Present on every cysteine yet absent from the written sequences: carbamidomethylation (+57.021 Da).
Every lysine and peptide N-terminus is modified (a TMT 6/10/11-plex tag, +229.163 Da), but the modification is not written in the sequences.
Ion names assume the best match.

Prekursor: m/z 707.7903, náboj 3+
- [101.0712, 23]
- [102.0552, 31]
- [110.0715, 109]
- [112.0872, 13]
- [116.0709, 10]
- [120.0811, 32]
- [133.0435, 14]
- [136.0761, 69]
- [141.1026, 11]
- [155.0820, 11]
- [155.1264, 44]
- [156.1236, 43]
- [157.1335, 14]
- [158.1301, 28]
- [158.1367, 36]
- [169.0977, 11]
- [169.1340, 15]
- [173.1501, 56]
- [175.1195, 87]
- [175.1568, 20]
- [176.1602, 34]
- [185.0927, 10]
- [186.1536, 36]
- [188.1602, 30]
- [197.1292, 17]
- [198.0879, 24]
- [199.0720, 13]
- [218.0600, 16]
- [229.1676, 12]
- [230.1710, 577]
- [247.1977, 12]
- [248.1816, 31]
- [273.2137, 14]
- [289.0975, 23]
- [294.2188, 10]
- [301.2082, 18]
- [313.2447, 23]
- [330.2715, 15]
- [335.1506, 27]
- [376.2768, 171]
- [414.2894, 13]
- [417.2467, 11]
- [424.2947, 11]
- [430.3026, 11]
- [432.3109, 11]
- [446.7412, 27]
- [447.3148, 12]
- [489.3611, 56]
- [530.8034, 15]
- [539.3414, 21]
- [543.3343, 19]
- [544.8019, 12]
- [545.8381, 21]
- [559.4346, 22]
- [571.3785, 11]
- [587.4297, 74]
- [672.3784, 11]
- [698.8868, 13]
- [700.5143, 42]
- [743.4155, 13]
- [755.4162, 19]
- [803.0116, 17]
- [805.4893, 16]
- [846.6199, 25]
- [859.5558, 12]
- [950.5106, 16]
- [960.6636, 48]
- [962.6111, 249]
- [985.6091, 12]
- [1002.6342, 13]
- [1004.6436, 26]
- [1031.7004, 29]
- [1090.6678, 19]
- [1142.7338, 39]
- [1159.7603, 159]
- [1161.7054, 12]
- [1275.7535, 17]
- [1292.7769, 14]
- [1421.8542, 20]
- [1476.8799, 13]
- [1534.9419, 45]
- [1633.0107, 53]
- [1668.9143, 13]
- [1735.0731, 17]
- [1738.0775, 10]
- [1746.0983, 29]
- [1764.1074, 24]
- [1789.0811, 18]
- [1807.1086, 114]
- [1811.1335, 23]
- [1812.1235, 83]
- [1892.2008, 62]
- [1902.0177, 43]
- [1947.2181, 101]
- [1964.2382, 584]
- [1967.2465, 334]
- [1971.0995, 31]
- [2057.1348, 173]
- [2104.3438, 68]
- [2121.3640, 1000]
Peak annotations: 376.28 y1, 489.36 y2, 846.62 y3, 960.66 y4, 1031.70 y5, 1159.76 y6, 1421.85 y8, 1534.94 y9, 587.43 b1, 294.22 b1^2, 700.51 b2, 424.29 b3^2, 962.61 b4, 1090.67 b5, 545.84 b5^2, 1161.71 b6, 1275.75 b7, 1633.01 b8, 1746.10 b9, 1142.73 y6-NH3, 559.43 a1, 2121.36 parent, 101.07 immonium Q, 120.08 immonium F, 230.17 whole tag
Sequence: KLFDQANKLK (prob. 0.99)
Chemical formula: C87[13C]16H173N19[15N]4O23
Calculated mass: 2120.3493 Da
Error: -0.1 ppm
Bond coverage: 9 of 9
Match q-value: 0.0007
Organism: Homo sapiens
Order not shown by the fragments: none

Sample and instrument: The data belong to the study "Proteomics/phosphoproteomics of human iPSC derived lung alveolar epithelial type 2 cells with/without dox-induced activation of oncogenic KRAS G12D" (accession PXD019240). Source species: Homo sapiens. The sample: strain: iPSC line with NKX2-1 GFP and SFTPC tdTomato reporters; material: iPSC-derived alveolar epithelial type 2 cells; genotype: doxycycline-inducible KRAS G12D in AAVS1; extract: whole proteome; tmt mix: doxycycline vs vehicle. Cleavage enzyme: trypsin. Spectra were acquired on Q Exactive HF-X. The peak lists were processed by MaxQuant, which moves fragments of known charge to their 1+ m/z.